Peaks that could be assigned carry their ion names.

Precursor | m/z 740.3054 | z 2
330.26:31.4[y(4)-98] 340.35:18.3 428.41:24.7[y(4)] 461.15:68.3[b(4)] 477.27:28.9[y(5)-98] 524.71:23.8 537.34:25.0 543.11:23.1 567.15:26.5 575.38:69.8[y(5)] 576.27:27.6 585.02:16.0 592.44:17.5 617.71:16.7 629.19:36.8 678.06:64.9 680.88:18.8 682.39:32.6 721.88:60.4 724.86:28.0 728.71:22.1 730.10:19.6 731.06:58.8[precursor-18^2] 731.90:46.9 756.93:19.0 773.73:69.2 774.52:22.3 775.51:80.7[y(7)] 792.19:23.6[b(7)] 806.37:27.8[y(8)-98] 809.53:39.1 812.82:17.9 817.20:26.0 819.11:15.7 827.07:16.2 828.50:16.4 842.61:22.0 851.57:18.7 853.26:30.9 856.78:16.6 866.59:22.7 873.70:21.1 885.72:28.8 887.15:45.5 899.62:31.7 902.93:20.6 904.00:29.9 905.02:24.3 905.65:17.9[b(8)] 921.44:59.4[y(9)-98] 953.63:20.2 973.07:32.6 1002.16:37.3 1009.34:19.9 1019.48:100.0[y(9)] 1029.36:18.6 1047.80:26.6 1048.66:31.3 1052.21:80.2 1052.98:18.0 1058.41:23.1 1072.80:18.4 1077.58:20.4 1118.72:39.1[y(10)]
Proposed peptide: (pyro)-QSYVDESLFGGS(ph)K, probability 99%
Modified residues: cyclisation to pyroglutamate on the N-terminus and phosphorylation on S12 | Elemental formula: C62H91N14O26P | Theoretical neutral mass: 1478.5967 Da | Mass error: -0.3 ppm | Bond coverage: 6 of 12 | Precursor neutral mass: 1478.596 Da | Order not fixed by the main ion series: Q1-Y3, D5-E6, G10-K13

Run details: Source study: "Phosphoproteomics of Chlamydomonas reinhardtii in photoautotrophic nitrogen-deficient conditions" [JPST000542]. The sample: organism: Chlamydomonas reinhardtii; material: cells; genotype: tar1-1 mutant; medium: photoautotrophic, nitrogen-deficient, air with 5% CO2. Digestion protease: trypsin. The instrument in this experiment was LTQ Orbitrap. Fragment m/z values are accurate only to about 0.5.